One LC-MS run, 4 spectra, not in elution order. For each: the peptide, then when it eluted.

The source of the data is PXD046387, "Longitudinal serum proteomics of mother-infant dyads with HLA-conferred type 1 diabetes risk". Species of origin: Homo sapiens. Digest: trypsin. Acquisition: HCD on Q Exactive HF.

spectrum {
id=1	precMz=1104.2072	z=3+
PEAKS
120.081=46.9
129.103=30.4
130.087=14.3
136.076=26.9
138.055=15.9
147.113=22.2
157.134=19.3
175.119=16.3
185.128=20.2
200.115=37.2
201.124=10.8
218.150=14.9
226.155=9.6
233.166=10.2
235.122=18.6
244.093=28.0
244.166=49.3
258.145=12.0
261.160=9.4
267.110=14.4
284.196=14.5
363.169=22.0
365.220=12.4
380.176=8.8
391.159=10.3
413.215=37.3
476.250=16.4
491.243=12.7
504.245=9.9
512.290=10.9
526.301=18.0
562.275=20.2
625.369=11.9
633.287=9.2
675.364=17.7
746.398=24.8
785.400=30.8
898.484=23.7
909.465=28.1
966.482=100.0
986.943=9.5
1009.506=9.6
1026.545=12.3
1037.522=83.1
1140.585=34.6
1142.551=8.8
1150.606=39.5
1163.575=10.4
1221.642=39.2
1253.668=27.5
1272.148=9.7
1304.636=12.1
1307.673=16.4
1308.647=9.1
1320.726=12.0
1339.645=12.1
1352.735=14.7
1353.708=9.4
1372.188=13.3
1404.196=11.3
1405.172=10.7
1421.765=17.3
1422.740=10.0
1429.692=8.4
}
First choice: AGDFLEANYM(ox)NLQRSYTVAIAGYALAQMGR - high, 99%
Fragment assignments: 175.119 y1, 491.243 y4, 562.275 y5, 675.364 y6, 746.398 y7, 909.465 y8, 966.482 y9, 1037.522 y10, 1150.606 y11, 1221.642 y12, 1320.726 y13, 1421.765 y14, 1339.645 y24²⁺, 1404.196 y25²⁺, 244.093 b3, 391.159 b4, 504.245 b5, 633.287 b6, 1026.545 y19-NH3²⁺, 1307.673 y24-CH4SO²⁺, 1372.188 y25-CH4SO²⁺, 986.943 b17-H2O²⁺, 363.169 a4, 476.250 a5, 157.134 internal AI-CO, 185.128 internal AI, 201.124 internal TV, 233.166 internal FL-CO, 261.160 internal FL, 284.196 internal VAI, 120.081 imm F, 136.076 imm Y
Elution time: 38.5 minutes

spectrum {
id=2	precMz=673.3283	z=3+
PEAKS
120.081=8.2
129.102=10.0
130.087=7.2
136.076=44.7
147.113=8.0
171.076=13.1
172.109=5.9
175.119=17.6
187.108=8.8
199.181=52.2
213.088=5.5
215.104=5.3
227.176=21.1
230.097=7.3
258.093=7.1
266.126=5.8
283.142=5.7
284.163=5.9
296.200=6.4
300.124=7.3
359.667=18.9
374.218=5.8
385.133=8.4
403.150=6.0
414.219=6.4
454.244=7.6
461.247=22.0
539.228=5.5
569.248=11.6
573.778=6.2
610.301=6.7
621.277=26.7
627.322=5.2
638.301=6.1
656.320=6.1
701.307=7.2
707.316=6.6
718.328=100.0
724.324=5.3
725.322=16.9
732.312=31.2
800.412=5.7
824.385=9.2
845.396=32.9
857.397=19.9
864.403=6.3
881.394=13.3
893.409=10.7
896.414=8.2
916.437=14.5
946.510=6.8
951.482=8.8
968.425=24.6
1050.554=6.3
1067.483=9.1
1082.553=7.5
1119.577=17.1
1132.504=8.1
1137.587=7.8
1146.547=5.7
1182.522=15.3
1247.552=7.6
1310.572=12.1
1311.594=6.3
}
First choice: LLSVSAHQDVSYPC(cam)SGAAR - high, 99%
Fragment assignments: 175.119 y1, 374.218 y4, 461.247 y5, 621.277 y6, 718.328 y7, 359.667 y7²⁺, 881.394 y8, 968.425 y9, 1067.483 y10, 1182.522 y11, 1310.572 y12, 724.324 y13²⁺, 896.414 y17²⁺, 227.176 b2, 951.482 b9, 1050.554 b10, 1137.587 b11, 701.307 y7-NH3, 296.200 b3-H2O, 1119.577 b11-H2O, 199.181 a2, 187.108 internal SV, 215.104 internal DV, 230.097 internal PC(cam)-CO, 258.093 internal PC(cam), 266.126 internal HQ, 136.076 imm Y
Elution time: 23.9 minutes

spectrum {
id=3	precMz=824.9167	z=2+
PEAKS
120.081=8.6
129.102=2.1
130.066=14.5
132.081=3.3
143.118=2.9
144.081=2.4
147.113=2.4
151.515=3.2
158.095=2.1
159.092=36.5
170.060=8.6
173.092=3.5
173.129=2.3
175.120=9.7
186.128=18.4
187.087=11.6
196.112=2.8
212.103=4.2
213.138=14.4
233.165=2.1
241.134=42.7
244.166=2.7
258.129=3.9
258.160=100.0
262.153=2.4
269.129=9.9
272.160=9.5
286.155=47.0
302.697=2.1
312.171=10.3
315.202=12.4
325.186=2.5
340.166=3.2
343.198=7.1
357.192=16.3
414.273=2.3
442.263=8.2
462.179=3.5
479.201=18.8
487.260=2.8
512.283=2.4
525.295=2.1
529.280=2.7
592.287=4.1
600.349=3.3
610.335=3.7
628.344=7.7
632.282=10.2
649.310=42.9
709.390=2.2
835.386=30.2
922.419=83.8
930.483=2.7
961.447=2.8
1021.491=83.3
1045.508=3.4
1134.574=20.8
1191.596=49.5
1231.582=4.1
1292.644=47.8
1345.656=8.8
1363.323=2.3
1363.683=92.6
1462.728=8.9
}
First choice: WVATGIVSWGIGC(cam)SR - high, 99%
Fragment assignments: 175.120 y1, 262.153 y2, 479.201 y4, 592.287 y5, 649.310 y6, 835.386 y7, 922.419 y8, 1021.491 y9, 1134.574 y10, 1191.596 y11, 1292.644 y12, 1363.683 y13, 286.155 b2, 357.192 b3, 628.344 b6, 158.095 y1-NH3, 462.179 y4-NH3, 632.282 y6-NH3, 1345.656 y13-H2O, 610.335 b6-H2O, 258.160 a2, 600.349 a6, 173.092 internal AT, 272.160 internal VAT, 343.198 internal ATGI, 159.092 imm W
Elution time: 34.2 minutes

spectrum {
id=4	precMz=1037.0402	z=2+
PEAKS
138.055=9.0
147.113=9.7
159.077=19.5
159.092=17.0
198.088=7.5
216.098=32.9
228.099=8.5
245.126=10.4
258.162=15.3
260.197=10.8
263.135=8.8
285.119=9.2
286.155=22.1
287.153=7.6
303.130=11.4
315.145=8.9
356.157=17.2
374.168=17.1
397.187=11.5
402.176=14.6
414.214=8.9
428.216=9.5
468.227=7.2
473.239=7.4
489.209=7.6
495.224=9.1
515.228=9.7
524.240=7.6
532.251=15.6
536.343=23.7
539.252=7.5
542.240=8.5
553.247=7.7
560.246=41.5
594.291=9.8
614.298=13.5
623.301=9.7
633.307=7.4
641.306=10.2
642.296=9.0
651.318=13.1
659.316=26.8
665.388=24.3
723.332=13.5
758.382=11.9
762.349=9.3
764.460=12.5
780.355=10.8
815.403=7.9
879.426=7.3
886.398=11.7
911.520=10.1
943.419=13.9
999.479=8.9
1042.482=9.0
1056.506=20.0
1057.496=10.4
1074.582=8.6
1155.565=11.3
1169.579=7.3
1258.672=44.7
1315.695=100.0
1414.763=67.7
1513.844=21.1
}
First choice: ASSQWVVGPSYFVEYLIK - high, 99%
Fragment assignments: 147.113 y1, 260.197 y2, 536.343 y4, 665.388 y5, 764.460 y6, 911.520 y7, 1074.582 y8, 1258.672 y10, 1315.695 y11, 1414.763 y12, 1513.844 y13, 159.077 b2, 374.168 b4, 560.246 b5, 659.316 b6, 758.382 b7, 815.403 b8, 999.479 b10, 228.099 b3-H2O, 356.157 b4-H2O, 542.240 b5-H2O, 641.306 b6-H2O, 642.296 b6-NH3, 532.251 a5, 198.088 internal SQ-H2O, 216.098 internal SQ, 258.162 internal WV-CO, 285.119 internal SSQ-H2O, 286.155 internal WV, 287.153 internal QW-CO, 303.130 internal SSQ, 315.145 internal QW, 402.176 internal SQW, 414.214 internal QWV, 489.209 internal SSQW, 495.224 internal PSYF, 539.252 internal YFVE, 594.291 internal PSYFV, 723.332 internal PSYFVE, 159.092 imm W
Elution time: 40.5 minutes